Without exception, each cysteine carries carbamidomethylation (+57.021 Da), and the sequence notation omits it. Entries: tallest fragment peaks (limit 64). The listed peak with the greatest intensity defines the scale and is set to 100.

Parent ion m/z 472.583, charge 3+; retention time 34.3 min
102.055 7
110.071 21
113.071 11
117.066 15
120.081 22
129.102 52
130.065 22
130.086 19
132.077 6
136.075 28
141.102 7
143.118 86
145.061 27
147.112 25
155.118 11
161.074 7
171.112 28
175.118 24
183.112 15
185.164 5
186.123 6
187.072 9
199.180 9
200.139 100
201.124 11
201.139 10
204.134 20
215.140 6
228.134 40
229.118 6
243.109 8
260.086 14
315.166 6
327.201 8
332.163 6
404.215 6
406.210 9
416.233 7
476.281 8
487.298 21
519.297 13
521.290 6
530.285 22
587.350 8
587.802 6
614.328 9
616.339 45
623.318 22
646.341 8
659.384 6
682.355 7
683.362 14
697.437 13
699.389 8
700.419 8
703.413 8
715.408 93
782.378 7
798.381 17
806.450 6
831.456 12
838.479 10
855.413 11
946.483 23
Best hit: AVADLN[Deamidated]GKEIAEGK
Match probability: 99%
Modified residues: deamidation on N6
Molecular formula: C60H102N16O23
Monoisotopic mass: 1414.7304 Da
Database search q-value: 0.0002
From protein: Polyadenylate-binding protein (100113726, A0A7M7J6Q0)
Protein positions: 248-261
Taxon: Nasonia vitripennis
Peak annotations:
102.055: E immonium
129.102: y1-H2O+
130.086: y1-NH3+
143.118: a2+
147.112: y1+
171.112: b2+
186.123: y2-H2O+
204.134: y2+
315.166: y3-H2O+
404.215: y4+
416.233: y8++
530.285: y10++
587.802: y11++
623.318: y12++
646.341: y6+
831.456: y8+
946.483: y9+

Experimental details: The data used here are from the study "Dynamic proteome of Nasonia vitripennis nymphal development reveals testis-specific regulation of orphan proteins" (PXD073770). Taxonomy: Nasonia vitripennis. Proteins were cut into peptides with trypsin. Mass spectrometer used: Q Exactive HF.